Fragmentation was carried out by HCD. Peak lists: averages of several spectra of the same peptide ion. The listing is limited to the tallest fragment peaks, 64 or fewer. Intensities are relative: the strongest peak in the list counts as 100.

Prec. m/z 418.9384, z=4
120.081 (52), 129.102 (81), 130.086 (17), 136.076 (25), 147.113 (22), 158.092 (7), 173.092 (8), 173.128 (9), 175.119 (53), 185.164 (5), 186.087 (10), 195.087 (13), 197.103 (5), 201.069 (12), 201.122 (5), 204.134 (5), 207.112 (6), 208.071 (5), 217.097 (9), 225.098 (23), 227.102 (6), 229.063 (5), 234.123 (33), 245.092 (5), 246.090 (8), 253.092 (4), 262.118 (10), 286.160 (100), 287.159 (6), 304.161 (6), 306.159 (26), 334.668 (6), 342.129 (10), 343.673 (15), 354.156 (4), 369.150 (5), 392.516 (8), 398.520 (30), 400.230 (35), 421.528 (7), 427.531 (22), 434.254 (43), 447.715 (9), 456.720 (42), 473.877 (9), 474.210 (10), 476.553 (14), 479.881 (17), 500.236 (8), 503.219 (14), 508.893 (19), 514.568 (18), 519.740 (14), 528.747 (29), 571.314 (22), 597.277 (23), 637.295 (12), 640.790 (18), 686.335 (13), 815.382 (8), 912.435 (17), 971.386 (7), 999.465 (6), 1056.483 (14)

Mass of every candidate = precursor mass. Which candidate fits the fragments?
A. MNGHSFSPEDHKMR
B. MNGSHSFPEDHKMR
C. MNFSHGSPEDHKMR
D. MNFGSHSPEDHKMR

It is C, MNFSHGSPEDHKMR. Matched b and y ions per candidate: 15 for A, 13 for B, 21 for C and 17 for D.

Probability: 99%
Interpreted peaks: 286.160 -> y4++, 175.119 -> y1, 120.081 -> immonium F, 434.254 -> y3, 456.720 -> y7++, 234.123 -> int. NF-CO, 398.520 -> y10+++, 528.747 -> y9++, 306.159 -> y2, 225.098 -> int. SH, 597.277 -> y10++, 427.531 -> y11+++, 571.314 -> y4, 640.790 -> y11++, 514.568 -> y13+++, 912.435 -> y7, 343.673 -> y5++, 476.553 -> y12+++, 1056.483 -> y9, 519.740 -> y9-H2O++, 686.335 -> y5, 195.087 -> int. HG, 262.118 -> int. NF, 342.129 -> int. PED, 447.715 -> y7-H2O++, 500.236 -> y8++, 815.382 -> y6, 246.090 -> b2, 158.092 -> y1-NH3, 334.668 -> y5-H2O++, 227.102 -> int. PE, 999.465 -> y8, 229.063 -> b2-NH3, 369.150 -> int. SHGS, 197.103 -> int. SH-CO, 253.092 -> int. DH